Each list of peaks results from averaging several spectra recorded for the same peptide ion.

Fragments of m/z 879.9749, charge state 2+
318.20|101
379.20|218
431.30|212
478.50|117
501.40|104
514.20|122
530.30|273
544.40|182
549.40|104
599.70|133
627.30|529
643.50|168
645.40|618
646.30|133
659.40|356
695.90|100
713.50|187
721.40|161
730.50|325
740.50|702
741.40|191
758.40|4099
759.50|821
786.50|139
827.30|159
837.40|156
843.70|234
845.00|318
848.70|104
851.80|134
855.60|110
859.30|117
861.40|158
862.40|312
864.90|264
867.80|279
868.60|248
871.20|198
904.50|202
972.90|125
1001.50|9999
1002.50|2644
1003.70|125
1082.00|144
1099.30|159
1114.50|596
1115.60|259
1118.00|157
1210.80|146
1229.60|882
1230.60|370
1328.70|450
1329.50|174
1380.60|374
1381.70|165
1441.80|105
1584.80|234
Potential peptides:
  GFIIVDLPPEEAVGFR (very high, 99%)
Theoretical neutral mass: 1757.9352 Da; Protein match: Tryptophan synthase (trp2, O13831); Residues: 126-141; Residues the ladder does not order: G1-I4, P9-V13, G14-F15
Explained peaks:
318.20|101 (?)
379.20|218 (y3)
431.30|212 (b4)
478.50|117 (?)
501.40|104 (?)
514.20|122 (?)
530.30|273 (b5)
544.40|182 (?)
549.40|104 (?)
599.70|133 (?)
627.30|529 (b6-H2O)
643.50|168 (?)
645.40|618 (b6)
646.30|133 (b6 M+1)
659.40|356 (?)
695.90|100 (?)
713.50|187 (?)
721.40|161 (?)
730.50|325 (a7)
740.50|702 (b7-H2O)
741.40|191 (b7-H2O M+1)
758.40|4099 (b7)
759.50|821 (b7 M+1)
786.50|139 (?)
827.30|159 (?)
837.40|156 (?)
843.70|234 (?)
845.00|318 (?)
848.70|104 (?)
851.80|134 (?)
855.60|110 (?)
859.30|117 (?)
861.40|158 (?)
862.40|312 (?)
864.90|264 (?)
867.80|279 (?)
868.60|248 (?)
871.20|198 (?)
904.50|202 (y8)
972.90|125 (?)
1001.50|9999 (y9)
1002.50|2644 (y9 M+1)
1003.70|125 (?)
1082.00|144 (?)
1099.30|159 (?)
1114.50|596 (y10)
1115.60|259 (y10 M+1)
1118.00|157 (?)
1210.80|146 (?)
1229.60|882 (y11)
1230.60|370 (y11 M+1)
1328.70|450 (y12)
1329.50|174 (y12 M+1)
1380.60|374 (b13)
1381.70|165 (b13 M+1)
1441.80|105 (?)
1584.80|234 (b15)

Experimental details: The origin of the sample is Schizosaccharomyces pombe. Note that fragmentation was by CID. Fragment m/z values are accurate only to about 0.5.